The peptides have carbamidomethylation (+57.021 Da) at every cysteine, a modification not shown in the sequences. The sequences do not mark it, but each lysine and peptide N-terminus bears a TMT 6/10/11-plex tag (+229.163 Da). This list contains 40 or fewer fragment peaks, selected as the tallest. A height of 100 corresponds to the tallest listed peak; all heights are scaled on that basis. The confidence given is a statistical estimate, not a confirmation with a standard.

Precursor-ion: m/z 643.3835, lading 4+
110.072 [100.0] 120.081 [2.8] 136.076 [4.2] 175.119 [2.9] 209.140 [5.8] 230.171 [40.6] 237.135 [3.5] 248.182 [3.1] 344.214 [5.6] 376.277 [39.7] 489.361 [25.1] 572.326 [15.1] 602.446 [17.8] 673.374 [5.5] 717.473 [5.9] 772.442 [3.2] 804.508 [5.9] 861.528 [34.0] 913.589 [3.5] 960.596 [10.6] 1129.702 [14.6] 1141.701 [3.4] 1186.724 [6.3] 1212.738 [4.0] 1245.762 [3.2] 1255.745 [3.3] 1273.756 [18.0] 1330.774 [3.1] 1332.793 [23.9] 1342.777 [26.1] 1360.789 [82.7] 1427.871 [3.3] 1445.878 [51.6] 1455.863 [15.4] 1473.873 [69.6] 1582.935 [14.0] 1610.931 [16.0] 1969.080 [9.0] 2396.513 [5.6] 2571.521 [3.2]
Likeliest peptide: NLDTVKGSSLHVGSDLLK (confident, 99%)
Molecular formula: C105[13C]12H199N26[15N]3O34
Mass error: +0.0 ppm
Organism: Homo sapiens
Neutral mass: 2569.505 Da
Order not fixed by the main ion series: L2-D3
Ions assigned: y(1) at 376.277, y(2) at 489.361, y(3) at 602.446, y(4) at 717.473, y(5) at 804.508, y(6) at 861.528, y(7) at 960.596, b(1) at 344.214, b(3) at 572.326, b(4) at 673.374, b(5) at 772.442, b(6) at 1129.702, b(7) at 1186.724, b(8) at 1273.756, b(9) at 1360.789, b(10) at 1473.873, b(11) at 1610.931, b(15) at 1969.080, b(8)-H2O at 1255.745, b(9)-H2O at 1342.777, b(10)-H2O at 1455.863, a(8) at 1245.762, a(9) at 1332.793, a(10) at 1445.878, a(11) at 1582.935, int(HV-CO) at 209.140, int(HV) at 237.135, Imm-H at 110.072, cleaved tag at 230.171

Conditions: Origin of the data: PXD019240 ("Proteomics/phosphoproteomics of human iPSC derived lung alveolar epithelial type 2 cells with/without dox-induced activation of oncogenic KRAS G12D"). The sample was sourced from Homo sapiens. Conditions of this sample: strain: iPSC line with NKX2-1 GFP and SFTPC tdTomato reporters; material: iPSC-derived alveolar epithelial type 2 cells; genotype: doxycycline-inducible KRAS G12D in AAVS1; extract: whole proteome; tmt mix: doxycycline vs vehicle. Proteins were cut into peptides with trypsin. The spectra were recorded on Q Exactive HF-X. Fragment peaks have been charge-reduced to 1+ wherever their charge could be determined.